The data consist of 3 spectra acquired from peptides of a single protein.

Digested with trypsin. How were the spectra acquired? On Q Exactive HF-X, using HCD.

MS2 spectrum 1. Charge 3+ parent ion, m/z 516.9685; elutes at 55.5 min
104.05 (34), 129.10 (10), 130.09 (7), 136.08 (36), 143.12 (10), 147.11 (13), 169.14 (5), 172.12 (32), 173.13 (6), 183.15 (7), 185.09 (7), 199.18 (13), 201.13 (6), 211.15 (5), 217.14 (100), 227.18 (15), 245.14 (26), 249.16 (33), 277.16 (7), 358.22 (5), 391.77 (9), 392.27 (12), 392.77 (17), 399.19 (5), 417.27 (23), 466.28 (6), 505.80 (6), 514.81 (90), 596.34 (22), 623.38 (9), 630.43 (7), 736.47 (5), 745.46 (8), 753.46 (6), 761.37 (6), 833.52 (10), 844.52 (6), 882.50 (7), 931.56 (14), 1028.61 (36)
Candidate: MLLYPSVDKLLEK (confidence 99%)
Peak labels:
104.05 34 Imm-M
129.10 10 y1-H2O
130.09 7 y1-NH3
136.08 36 Imm-Y
143.12 10 unassigned
147.11 13 y1
169.14 5 unassigned
172.12 32 unassigned
173.13 6 unassigned
183.15 7 unassigned
185.09 7 int PS
199.18 13 int LL-CO
201.13 6 unassigned
211.15 5 unassigned
217.14 100 a2
227.18 15 int LL
245.14 26 b2
249.16 33 int LY-CO
277.16 7 int LY
358.22 5 b3
391.77 9 unassigned
392.27 12 unassigned
392.77 17 unassigned
399.19 5 int PSVD
417.27 23 unassigned
466.28 6 y8 2+
505.80 6 y9-H2O 2+
514.81 90 y9 2+
596.34 22 y10 2+
623.38 9 unassigned
630.43 7 y5
736.47 5 unassigned
745.46 8 y6
753.46 6 unassigned
761.37 6 unassigned
833.52 10 unassigned
844.52 6 y7
882.50 7 unassigned
931.56 14 y8
1028.61 36 y9

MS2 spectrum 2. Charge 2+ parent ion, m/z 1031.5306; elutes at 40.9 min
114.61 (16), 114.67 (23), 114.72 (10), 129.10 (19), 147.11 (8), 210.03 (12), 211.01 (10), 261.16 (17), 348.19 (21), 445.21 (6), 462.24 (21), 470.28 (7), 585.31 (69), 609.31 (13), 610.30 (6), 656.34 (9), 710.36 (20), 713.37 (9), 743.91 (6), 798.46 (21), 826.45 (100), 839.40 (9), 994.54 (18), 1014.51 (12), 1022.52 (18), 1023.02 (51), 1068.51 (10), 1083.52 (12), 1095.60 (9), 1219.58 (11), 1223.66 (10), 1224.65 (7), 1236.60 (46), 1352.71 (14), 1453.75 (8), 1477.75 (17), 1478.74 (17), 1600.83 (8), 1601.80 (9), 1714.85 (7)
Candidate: ARELDAGLPATQETFNSNK (confidence 99%)
Peak labels:
114.61 16 unassigned
114.67 23 unassigned
114.72 10 unassigned
129.10 19 y1-H2O
147.11 8 y1
210.03 12 unassigned
211.01 10 unassigned
261.16 17 y2
348.19 21 y3
445.21 6 y4-NH3
462.24 21 y4
470.28 7 b4
585.31 69 b5
609.31 13 y5
610.30 6 unassigned
656.34 9 b6
710.36 20 y6
713.37 9 b7
743.91 6 unassigned
798.46 21 a8
826.45 100 b8
839.40 9 y7
994.54 18 b10
1014.51 12 unassigned
1022.52 18 precursor-H2O 2+
1023.02 51 precursor-NH3 2+
1068.51 10 y9
1083.52 12 unassigned
1095.60 9 b11
1219.58 11 y11-NH3
1223.66 10 b12
1224.65 7 unassigned
1236.60 46 y11
1352.71 14 b13
1453.75 8 b14
1477.75 17 y14
1478.74 17 y14 isotope
1600.83 8 b15
1601.80 9 unassigned
1714.85 7 b16

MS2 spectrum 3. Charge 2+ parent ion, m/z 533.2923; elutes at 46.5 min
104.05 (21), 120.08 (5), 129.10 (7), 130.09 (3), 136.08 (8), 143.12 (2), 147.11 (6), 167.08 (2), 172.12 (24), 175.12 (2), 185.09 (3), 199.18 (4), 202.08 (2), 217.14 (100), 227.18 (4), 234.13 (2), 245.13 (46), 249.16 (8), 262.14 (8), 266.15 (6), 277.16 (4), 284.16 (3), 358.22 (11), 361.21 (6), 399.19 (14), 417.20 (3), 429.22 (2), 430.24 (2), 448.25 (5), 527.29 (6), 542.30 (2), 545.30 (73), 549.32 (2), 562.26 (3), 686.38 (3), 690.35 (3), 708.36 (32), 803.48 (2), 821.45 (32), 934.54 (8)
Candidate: MLLYPSVDK (confidence 99%)
Peak labels:
104.05 21 Imm-M
120.08 5 unassigned
129.10 7 y1-H2O
130.09 3 y1-NH3
136.08 8 Imm-Y
143.12 2 unassigned
147.11 6 y1
167.08 2 int PS-H2O
172.12 24 unassigned
175.12 2 unassigned
185.09 3 int PS
199.18 4 int LL-CO
202.08 2 unassigned
217.14 100 a2
227.18 4 int LL
234.13 2 unassigned
245.13 46 b2
249.16 8 int LY-CO
262.14 8 y2
266.15 6 int PSV-H2O
277.16 4 int LY
284.16 3 int PSV
358.22 11 b3
361.21 6 y3
399.19 14 int PSVD
417.20 3 unassigned
429.22 2 unassigned
430.24 2 y4-H2O
448.25 5 y4
527.29 6 y5-H2O
542.30 2 unassigned
545.30 73 y5
549.32 2 unassigned
562.26 3 unassigned
686.38 3 unassigned
690.35 3 y6-H2O
708.36 32 y6
803.48 2 unassigned
821.45 32 y7
934.54 8 y8

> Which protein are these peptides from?
DNA-directed RNA polymerase subunit omega (rpoZ, A0AB35FXF4, Leuconostoc gelidum).

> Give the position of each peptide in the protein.
MLLYPSVDK (1-9), MLLYPSVDKLLEK (1-13), ARELDAGLPATQETFNSNK (28-46).

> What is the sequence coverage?
32 of 70 residues covered (46%).